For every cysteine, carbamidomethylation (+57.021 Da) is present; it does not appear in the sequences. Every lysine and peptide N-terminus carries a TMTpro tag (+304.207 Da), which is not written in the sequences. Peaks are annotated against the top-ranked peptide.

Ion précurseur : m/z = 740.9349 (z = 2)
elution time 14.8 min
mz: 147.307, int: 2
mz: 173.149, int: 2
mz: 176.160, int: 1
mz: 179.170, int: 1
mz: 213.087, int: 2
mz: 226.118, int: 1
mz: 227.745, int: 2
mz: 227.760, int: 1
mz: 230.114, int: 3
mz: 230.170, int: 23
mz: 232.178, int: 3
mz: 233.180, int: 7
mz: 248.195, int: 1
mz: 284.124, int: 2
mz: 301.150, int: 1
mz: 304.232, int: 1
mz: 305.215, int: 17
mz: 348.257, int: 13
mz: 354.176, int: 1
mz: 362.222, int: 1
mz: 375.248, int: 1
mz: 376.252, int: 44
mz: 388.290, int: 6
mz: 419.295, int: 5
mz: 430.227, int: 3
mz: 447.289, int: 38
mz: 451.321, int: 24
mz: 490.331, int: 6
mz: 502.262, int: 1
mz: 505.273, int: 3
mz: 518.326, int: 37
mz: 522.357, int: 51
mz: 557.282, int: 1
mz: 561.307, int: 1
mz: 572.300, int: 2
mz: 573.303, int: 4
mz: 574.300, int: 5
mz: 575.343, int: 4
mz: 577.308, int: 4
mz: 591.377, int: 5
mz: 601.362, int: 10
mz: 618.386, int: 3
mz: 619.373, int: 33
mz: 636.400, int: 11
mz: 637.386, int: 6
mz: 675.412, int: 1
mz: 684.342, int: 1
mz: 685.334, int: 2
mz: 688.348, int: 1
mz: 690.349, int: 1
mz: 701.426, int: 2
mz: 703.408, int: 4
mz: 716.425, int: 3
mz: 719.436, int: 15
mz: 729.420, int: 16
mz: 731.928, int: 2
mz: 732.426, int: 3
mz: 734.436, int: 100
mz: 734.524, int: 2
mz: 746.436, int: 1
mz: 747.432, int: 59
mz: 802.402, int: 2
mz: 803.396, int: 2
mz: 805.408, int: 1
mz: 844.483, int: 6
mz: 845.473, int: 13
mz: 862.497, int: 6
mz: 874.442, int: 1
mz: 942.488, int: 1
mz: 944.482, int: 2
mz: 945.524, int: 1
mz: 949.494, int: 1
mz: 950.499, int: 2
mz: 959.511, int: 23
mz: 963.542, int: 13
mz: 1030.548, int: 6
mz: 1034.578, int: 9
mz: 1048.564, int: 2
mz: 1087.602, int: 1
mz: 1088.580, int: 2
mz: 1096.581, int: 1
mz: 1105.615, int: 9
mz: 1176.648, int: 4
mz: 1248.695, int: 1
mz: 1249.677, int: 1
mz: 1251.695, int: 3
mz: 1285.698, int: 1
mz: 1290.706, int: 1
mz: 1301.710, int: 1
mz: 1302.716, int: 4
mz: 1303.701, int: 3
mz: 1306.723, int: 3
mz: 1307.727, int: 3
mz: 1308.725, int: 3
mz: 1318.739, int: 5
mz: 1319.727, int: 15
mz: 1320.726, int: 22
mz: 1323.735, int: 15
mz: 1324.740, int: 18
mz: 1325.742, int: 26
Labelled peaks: 451.321 -> y1 +K, 522.357 -> y2 +A, 637.386 -> y3 +D, 734.436 -> y4 +P, 862.497 -> y5 +Q, 963.542 -> y6 +T, 1034.578 -> y7 +A, 1105.615 -> y8 +A, 376.252 -> b1 +A, 447.289 -> b2 +A, 518.326 -> b3 +A, 619.373 -> b4 +T, 747.432 -> b5 +Q, 844.483 -> b6 +P, 959.511 -> b7 +D, 1030.548 -> b8 +A, 716.425 -> y4-H2O, 845.473 -> y5-NH3, 945.524 -> y6-H2O, 1087.602 -> y8-H2O, 601.362 -> b4-H2O, 729.420 -> b5-H2O, 942.488 -> b7-NH3, 348.257 -> a1, 419.295 -> a2, 490.331 -> a3, 591.377 -> a4, 719.436 -> a5, 731.928 -> precursor-H2O^2, 732.426 -> precursor-NH3^2, 213.087 -> internal PD, 226.118 -> internal QP, 230.114 -> internal TQ, 284.124 -> internal PDA, 301.150 -> internal ATQ, 305.215 -> tag ion
Interpretation: AAATQPDAK (almost certain)
Modifications: only the fixed ones | Elemental formula: C52[13C]14H111N13[15N]4O20 | Explained intensity: 69% | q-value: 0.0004 | Protein: Staphylococcal nuclease domain-containing protein 1 (SND1, Q7KZF4) | Residues: 63-71 | Protein's organism: Homo sapiens | Neutral mass: 1479.855 Da

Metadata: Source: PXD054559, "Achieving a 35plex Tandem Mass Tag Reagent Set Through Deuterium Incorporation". The sample material stems from Homo sapiens. Digest: trypsin. Fragmentation mode: HCD.